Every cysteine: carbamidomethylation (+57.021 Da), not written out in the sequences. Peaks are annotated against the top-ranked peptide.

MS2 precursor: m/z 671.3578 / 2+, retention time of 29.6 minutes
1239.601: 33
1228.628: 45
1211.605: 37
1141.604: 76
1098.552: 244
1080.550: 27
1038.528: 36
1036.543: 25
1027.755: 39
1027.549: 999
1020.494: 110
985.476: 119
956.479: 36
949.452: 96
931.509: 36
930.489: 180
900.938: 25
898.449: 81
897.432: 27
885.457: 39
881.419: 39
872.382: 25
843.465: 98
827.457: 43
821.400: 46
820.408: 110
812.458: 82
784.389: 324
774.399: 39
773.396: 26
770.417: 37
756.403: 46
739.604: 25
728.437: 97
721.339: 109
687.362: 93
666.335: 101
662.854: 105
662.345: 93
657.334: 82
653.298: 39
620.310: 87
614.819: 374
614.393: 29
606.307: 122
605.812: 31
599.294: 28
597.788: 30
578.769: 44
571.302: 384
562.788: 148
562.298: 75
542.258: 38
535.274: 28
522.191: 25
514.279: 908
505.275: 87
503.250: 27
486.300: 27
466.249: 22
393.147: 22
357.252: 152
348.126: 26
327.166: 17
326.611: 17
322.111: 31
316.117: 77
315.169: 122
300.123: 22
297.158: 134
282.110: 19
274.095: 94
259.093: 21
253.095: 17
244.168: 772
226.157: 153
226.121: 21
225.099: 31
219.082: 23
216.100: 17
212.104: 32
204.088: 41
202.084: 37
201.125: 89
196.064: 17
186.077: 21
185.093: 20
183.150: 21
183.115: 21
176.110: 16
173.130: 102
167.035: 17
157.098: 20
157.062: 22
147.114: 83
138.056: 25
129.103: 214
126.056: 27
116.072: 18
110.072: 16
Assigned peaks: {"y1": 147.114, "y2": 244.168, "y3": 357.252, "y4": 486.300, "y5": 614.393, "y6": 728.437, "y7": 843.465, "y8": 930.489, "y9": 1027.549, "y9(2+)": 514.279, "y10": 1141.604, "y10(2+)": 571.302, "y11": 1228.628, "y11(2+)": 614.819, "b2": 201.125, "b3": 315.169, "b9": 985.476, "b10": 1098.552, "y1-H2O": 129.103, "y2-H2O": 226.157, "y9-H2O(2+)": 505.275, "y10-H2O(2+)": 562.298, "y10-NH3(2+)": 562.788, "y11-NH3": 1211.605, "y11-H2O(2+)": 605.812, "y11-NH3(2+)": 606.307, "b2-H2O": 183.115, "b3-H2O": 297.158, "b10-H2O": 1080.550, "a2": 173.130, "p-NH3(2+)": 662.854, "internal PS-CO": 157.098, "internal PS": 185.093, "internal SN": 202.084, "internal NP": 212.104, "internal PSD-H2O": 282.110, "internal PSD": 300.123, "internal PSDNK": 542.258}
Putative IDs:
#1 ISNPSDNKELPK, 99%
PTMs: none
Elemental formula: C57H96N16O21
Monoisotopic mass: 1340.6936 Da
Mass error: +5.6 ppm
Matched intensity: 68%
Backbone bonds with an ion: 11 of 11
Source protein: Trans-Golgi network integral membrane protein 2 (TGOLN2, O43493)
Protein positions: 266-277
Stretches of unproven order: none

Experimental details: Sample origin: Homo sapiens. Acquired with HCD fragmentation.